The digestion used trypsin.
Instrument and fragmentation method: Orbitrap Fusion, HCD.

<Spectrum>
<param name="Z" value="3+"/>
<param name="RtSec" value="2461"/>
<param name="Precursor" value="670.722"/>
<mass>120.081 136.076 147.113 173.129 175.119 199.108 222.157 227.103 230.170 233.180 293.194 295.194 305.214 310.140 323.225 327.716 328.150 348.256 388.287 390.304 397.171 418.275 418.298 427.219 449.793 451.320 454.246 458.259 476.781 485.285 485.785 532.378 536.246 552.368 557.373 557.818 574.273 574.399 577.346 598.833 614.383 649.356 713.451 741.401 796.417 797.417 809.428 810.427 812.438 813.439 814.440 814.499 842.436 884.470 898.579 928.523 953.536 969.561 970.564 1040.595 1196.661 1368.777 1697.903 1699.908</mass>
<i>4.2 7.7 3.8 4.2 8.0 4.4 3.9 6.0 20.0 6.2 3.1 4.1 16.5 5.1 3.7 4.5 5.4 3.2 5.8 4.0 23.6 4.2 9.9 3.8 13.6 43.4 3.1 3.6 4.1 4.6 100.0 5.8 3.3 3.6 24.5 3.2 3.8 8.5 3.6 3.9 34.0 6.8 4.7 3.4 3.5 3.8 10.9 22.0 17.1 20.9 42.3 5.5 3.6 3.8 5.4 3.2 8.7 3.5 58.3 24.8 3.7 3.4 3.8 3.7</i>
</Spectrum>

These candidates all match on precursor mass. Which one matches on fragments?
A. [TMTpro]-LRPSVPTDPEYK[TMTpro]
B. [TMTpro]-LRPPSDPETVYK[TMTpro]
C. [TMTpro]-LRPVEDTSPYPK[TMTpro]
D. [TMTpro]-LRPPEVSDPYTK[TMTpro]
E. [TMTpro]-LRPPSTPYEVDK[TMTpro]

Answer: B

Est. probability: 99%
Fragment ions: [(136.076, "immonium Y"), (199.108, "internal PE-CO"), (227.103, "internal PE"), (305.214, "cleaved tag"), (310.140, "internal PET-H2O"), (327.716, "b3-NH3(2+)"), (328.150, "internal PET"), (390.304, "a1"), (397.171, "internal PPSD"), (418.298, "b1"), (427.219, "internal PETV"), (451.320, "y1"), (476.781, "b6-H2O(2+)"), (485.785, "b6(2+)"), (557.373, "b2-NH3"), (574.399, "b2"), (598.833, "b8(2+)"), (614.383, "y2"), (649.356, "b9(2+)"), (713.451, "y3"), (814.499, "y4"), (953.536, "b6-NH3"), (970.564, "b6"), (1040.595, "y6"), (1196.661, "b8")]